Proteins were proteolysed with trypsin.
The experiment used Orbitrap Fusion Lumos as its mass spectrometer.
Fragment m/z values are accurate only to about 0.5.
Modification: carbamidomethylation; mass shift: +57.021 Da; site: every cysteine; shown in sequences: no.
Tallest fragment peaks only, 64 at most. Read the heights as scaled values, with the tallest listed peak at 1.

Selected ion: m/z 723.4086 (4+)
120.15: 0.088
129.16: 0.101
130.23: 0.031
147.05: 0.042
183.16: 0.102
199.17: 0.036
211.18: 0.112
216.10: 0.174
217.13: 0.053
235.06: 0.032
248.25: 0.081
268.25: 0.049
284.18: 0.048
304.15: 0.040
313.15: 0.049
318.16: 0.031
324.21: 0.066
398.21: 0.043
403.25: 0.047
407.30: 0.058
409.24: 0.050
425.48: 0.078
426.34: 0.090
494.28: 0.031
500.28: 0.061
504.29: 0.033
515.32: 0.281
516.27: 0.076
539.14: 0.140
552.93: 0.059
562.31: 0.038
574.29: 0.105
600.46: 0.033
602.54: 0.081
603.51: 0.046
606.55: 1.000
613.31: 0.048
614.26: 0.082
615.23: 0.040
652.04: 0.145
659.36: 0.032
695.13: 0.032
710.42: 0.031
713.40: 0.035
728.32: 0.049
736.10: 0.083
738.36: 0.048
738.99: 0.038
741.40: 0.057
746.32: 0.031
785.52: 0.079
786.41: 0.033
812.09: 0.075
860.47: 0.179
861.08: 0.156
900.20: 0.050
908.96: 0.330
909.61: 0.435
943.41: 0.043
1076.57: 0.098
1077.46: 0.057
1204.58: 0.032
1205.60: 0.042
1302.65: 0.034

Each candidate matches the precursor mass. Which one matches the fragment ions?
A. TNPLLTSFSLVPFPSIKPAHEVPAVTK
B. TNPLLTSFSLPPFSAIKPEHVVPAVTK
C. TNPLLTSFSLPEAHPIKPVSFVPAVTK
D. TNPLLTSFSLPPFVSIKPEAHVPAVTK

Final answer: B, TNPLLTSFSLPPFSAIKPEHVVPAVTK. Matched b and y ions: 12 for A, 22 for B, 13 for C and 15 for D.

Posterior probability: 99%
Interpreted peaks: 120.15 [imm F], 129.16 [y1-H2O], 147.05 [y1], 199.17 [b2-NH3], 216.10 [b2], 248.25 [y2], 313.15 [b3], 409.24 [b4-NH3], 426.34 [b4], 515.32 [y5], 516.27 [y5 isotope], 539.14 [b5 or y10++], 574.29 [y16+++], 606.55 [y17+++], 614.26 [y6], 615.23 [y6 isotope], 659.36 [y12++], 695.13 [y13++], 710.42 [b7-NH3], 713.40 [y7], 738.36 [y14++], 812.09 [y15++], 860.47 [y16++ or y24+++], 908.96 [y17++], 943.41 [b9-H2O], 1076.57 [y10], 1077.46 [y10 isotope], 1204.58 [y11]